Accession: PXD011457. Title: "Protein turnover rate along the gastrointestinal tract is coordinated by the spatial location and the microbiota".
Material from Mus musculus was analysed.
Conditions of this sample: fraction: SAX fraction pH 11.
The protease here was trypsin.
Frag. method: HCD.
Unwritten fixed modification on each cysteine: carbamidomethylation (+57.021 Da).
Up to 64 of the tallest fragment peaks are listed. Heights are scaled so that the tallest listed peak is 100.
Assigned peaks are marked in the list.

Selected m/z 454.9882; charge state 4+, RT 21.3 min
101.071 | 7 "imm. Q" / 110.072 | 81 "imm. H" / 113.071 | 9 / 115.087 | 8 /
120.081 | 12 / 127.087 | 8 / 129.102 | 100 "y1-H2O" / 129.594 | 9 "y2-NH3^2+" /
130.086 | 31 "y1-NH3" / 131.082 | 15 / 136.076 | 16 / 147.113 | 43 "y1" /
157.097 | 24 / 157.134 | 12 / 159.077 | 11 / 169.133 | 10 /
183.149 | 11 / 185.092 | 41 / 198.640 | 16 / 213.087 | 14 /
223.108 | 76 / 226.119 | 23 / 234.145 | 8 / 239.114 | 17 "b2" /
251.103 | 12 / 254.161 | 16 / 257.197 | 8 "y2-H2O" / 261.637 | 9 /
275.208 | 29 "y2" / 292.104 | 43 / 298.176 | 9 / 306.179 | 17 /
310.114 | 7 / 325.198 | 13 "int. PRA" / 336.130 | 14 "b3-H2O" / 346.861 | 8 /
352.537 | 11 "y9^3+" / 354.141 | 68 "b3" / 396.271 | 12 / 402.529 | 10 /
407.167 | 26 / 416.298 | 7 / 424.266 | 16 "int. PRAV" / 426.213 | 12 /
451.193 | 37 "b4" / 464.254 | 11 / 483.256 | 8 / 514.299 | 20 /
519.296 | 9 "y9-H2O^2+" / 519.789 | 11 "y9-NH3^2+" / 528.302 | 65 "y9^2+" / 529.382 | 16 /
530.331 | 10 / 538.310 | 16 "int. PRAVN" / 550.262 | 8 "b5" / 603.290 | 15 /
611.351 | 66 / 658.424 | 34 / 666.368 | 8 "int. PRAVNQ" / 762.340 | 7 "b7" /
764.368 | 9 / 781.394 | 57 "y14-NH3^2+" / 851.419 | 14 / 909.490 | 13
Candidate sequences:
- HTDPVPDPRAVNQDKK: 0.90
Mods: none; Calculated mass: 1815.9228 Da; Intensity explained: 48%; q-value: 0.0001; Measured neutral mass: 1815.924 Da; Order not fixed by the main ion series: H1-T2, P6-D7, P8-D14